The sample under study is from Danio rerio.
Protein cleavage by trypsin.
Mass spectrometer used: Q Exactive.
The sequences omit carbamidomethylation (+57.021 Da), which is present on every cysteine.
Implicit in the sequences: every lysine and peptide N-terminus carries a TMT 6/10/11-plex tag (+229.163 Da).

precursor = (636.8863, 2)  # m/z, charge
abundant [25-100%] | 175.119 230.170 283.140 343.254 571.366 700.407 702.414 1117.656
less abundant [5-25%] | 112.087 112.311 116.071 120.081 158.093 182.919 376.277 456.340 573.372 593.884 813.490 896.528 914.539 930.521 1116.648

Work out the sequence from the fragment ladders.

The precursor's neutral mass is 1271.758 Da, given m/z 636.8863 and charge 2+.

y-ion series, C-terminus onward, starting at 19.018 (water plus a proton):
y1 175.119: +156.101 = R
y ion 573.372: +398.253 = an unread stretch
y ion 702.414: +129.042 = E
y ion 930.521: +228.107 = maybe D + L/I, or E + V, or M + P; order not shown
Gap from the last y ion to MH+: 342.24 = L/I with the terminal +229.16

b series read N-terminus first; origin at a proton (1.007):
b1 343.254: +342.247 = L/I with the terminal +229.16
b2 456.340: +113.086 = L/I
b3 571.366: +115.026 = D
b4 700.407: +129.041 = E
b5 813.490: +113.083 = L/I
b6 914.539: +101.049 = T
Going from the last b ion to the whole peptide (MH+ minus water): 340.22 = an unread stretch

From b 914.539, y 175.119 and the neutral mass: 184.11 = maybe A + L/I; order not shown

What the steps support is LLDELT[gap 184.11]R; they leave the rest open. Read L as L or I.

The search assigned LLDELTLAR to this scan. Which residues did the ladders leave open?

LA weighs 184.121, for the gap of 184.11.
The peptide's calculated mass is 1271.765 Da.

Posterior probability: 0.99
Peak assignments:
imm. R-NH3	112.087
y1-NH3	158.093
y1	175.119
cleaved tag	230.170
b1	343.254
b2	456.340
b3	571.366
y5	573.372
b4	700.407
y6	702.414
b5	813.490
b6-H2O	896.528
b6	914.539
y8	930.521